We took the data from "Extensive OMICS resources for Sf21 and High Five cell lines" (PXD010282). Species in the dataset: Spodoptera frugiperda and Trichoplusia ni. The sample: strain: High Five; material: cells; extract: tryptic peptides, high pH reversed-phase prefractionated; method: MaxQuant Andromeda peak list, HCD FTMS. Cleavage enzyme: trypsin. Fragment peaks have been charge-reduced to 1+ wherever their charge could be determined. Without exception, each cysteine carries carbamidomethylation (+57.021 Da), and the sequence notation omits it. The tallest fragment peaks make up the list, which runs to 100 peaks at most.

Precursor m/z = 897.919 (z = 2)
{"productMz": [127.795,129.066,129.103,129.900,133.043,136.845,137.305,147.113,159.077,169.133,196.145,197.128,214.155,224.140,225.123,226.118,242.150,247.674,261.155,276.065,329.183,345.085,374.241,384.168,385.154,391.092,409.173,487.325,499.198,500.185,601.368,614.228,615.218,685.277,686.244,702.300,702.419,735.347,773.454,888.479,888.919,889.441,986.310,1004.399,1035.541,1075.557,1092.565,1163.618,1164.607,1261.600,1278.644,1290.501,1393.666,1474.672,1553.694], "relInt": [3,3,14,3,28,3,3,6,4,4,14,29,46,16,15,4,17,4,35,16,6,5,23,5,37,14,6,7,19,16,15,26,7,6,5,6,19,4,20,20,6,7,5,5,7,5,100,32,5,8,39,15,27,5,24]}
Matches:
  QLCDN(deam)AGFDATNLLNK - almost certain
Backbone bonds with an ion: 14 of 15
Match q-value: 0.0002
Neutral mass: 1793.823 Da
Stretches of unproven order: Q1-L2
Peak assignments: 147.113 y1, 261.155 y2, 374.241 y3, 487.325 y4, 601.368 y5, 702.419 y6, 773.454 y7, 888.479 y8, 1035.541 y9, 1092.565 y10, 1163.618 y11, 1278.644 y12, 1393.666 y13, 1553.694 y14, 242.150 b2, 129.103 y1-H2O, 1075.557 y10-NH3, 1261.600 y12-NH3, 224.140 b2-H2O, 225.123 b2-NH3, 384.168 b3-H2O, 385.154 b3-NH3, 499.198 b4-H2O, 500.185 b4-NH3, 614.228 b5-H2O, 615.218 b5-NH3, 686.244 b6-NH3, 1290.501 b12-H2O, 214.155 a2, 888.919 precursor-H2O²⁺, 129.066 internal AG, 276.065 internal CD, 329.183 internal TNL, 391.092 internal CDN(deam), 133.043 immonium C(cam)